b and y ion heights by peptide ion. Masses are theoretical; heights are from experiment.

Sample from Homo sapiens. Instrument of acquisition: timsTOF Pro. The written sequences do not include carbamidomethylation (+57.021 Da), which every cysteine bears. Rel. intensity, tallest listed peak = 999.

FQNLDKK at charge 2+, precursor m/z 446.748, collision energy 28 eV
(275.208, 885) y2;
(390.177, 365) b3;
(390.235, 307) y3;
(503.261, 469) b4;
(503.319, 582) y4;
(617.362, 999) y5;
(745.420, 575) y6

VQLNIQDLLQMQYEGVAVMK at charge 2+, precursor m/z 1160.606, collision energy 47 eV
(278.153, 589) y2;
(448.259, 427) y4;
(455.261, 700) b4;
(568.345, 692) b5;
(604.349, 811) y6;
(896.455, 478) y8;
(924.515, 452) b8;
(1024.513, 692) y9;
(1037.599, 359) b9;
(1155.554, 999) y10;
(1165.658, 171) b10;
(1283.612, 367) y11;
(1396.696, 854) y12;
(1624.807, 444) y14

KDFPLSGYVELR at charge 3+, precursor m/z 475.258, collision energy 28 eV
(288.203, 504) y2;
(391.198, 999) b3;
(417.246, 627) y3;
(488.250, 787) b4;
(516.314, 420) y4;
(601.334, 325) b5;
(679.377, 589) y5;
(736.399, 848) y6;
(745.388, 391) b7;
(823.431, 259) y7;
(908.451, 297) b8

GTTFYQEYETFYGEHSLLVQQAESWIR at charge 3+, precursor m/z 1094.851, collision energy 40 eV
(407.193, 999) b4;
(474.282, 804) y3;
(690.357, 504) y5;
(698.314, 725) b6;
(761.394, 681) y6;
(827.357, 539) b7;
(876.955, 460) y15(2+);
(958.487, 486) y16(2+);
(990.420, 539) b8;
(1027.444, 177) b17(2+);
(1116.580, 716) y9;
(1133.521, 919) b19(2+);
(1228.598, 460) y20(2+);
(1229.664, 637) y10;
(1357.148, 760) y22(2+);
(1429.780, 256) y12;
(1438.680, 973) y23(2+);
(1554.717, 813) b26(2+)

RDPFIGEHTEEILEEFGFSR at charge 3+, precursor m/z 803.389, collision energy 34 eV
(466.241, 510) y4;
(527.259, 618) b9(2+);
(591.781, 849) b10(2+);
(613.309, 494) y5;
(629.341, 478) b5;
(656.302, 999) b11(2+);
(686.362, 451) b6;
(712.844, 714) b12(2+);
(742.352, 354) y6;
(769.386, 505) b13(2+);
(797.381, 988) y13(2+);
(815.405, 414) b7;
(871.394, 467) y7;
(898.429, 226) b15(2+);
(984.479, 752) y8;
(1097.563, 118) y9;
(1226.605, 451) y10;
(1355.648, 349) y11;
(1456.695, 247) y12

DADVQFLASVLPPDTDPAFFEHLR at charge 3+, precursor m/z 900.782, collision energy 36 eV
(302.098, 577) b3;
(676.294, 451) b6;
(701.373, 344) y5;
(722.846, 553) y12(2+);
(771.373, 999) y13(2+);
(789.378, 247) b7;
(860.415, 102) b8;
(919.478, 44) y7;
(947.447, 398) b9;
(956.484, 369) y17(2+);
(1013.026, 461) y18(2+);
(1016.531, 262) y8;
(1046.515, 437) b10;
(1086.560, 267) y19(2+);
(1150.589, 432) y20(2+);
(1159.599, 306) b11;
(1444.686, 330) y12;
(1541.738, 325) y13

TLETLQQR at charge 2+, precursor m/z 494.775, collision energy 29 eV
(303.178, 833) y2;
(431.236, 855) y3;
(445.229, 590) b4;
(544.320, 893) y4;
(558.313, 779) b5;
(645.368, 795) y5;
(774.410, 999) y6;
(887.495, 83) y7

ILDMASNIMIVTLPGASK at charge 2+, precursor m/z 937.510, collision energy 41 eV
(342.202, 599) b3;
(459.256, 688) y5;
(473.243, 377) b4;
(544.280, 278) b5;
(572.340, 599) y6;
(673.388, 566) y7;
(745.355, 716) b7;
(772.456, 999) y8;
(858.439, 611) b8;
(885.540, 427) y9;
(989.479, 339) b9;
(1016.581, 744) y10;
(1102.563, 377) b10;
(1129.665, 333) y11;
(1201.632, 228) b11;
(1243.708, 555) y12;
(1330.740, 427) y13;
(1401.777, 389) y14

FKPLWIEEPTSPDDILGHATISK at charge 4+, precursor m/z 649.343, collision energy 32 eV
(522.282, 609) b8(2+);
(527.798, 999) y10(2+);
(633.838, 963) y12(2+);
(672.387, 227) b5;
(677.354, 680) y13(2+);
(713.374, 517) b12(2+);
(713.394, 858) y7;
(727.878, 893) y14(2+);
(776.404, 730) y15(2+);
(785.471, 765) b6;
(826.478, 659) y8;
(905.447, 623) y17(2+);
(914.513, 298) b7;
(939.562, 822) y9;
(1169.616, 326) y11

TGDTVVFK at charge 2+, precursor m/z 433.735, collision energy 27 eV
(274.103, 711) b3;
(294.181, 411) y2;
(375.151, 546) b4;
(393.250, 664) y3;
(492.318, 364) y4;
(573.288, 552) b6;
(593.366, 488) y5;
(708.393, 470) y6;
(765.414, 999) y7